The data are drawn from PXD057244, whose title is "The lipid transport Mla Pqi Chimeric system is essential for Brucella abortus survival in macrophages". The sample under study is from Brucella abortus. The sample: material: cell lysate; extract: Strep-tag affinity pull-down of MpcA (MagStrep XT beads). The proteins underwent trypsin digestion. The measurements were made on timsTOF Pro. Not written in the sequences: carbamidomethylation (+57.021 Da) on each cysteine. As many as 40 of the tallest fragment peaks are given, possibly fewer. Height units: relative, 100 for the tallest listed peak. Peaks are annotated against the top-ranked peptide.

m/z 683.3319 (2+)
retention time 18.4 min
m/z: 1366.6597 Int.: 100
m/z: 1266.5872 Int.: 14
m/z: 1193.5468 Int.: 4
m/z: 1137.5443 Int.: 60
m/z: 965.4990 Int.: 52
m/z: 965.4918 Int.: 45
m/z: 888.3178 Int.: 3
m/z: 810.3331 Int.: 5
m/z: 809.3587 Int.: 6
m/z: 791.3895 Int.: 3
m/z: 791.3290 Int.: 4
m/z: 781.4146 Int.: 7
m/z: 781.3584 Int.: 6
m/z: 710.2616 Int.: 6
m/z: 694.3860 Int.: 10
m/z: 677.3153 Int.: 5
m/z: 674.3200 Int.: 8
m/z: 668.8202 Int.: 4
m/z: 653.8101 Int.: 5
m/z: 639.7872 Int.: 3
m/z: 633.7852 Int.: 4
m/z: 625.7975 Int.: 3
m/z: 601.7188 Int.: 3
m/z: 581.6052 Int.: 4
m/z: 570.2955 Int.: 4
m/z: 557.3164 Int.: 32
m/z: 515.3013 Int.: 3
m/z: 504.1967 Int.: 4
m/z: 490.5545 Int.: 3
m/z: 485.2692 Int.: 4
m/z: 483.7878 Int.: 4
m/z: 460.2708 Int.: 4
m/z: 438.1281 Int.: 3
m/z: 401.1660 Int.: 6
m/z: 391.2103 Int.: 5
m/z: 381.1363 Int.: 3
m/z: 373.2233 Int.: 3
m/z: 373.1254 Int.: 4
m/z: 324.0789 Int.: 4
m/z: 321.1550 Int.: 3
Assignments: 460.2708: y(3) +VWR; 557.3164: y(4) +P; 694.3860: y(5) +H; 781.4146: y(6) +S; 391.2103: y(6)^2; 965.4918: y(8) +PS; 1137.5443: y(10) +GD; 1266.5872: y(11) +E; 633.7852: y(11)^2; 401.1660: b(4); 791.3290: b(8)-H2O; 674.3200: p-H2O^2
First choice: VEGDPSSHPVWR
P(correct): 99%
Modified residues: none
Molecular formula: C60H88N18O19
Calculated monoisotopic mass: 1364.6473 Da
Precursor mass error: +1.4 ppm
Protein match: PyrC-1, dihydroorotase, multifunctional complex type protein (pyrC-1, Q57E74)
Protein's organism: Brucella abortus
Neutral mass: 1364.649 Da
Order not fixed by the main ion series: G3-D4, P5-S6, V10-R12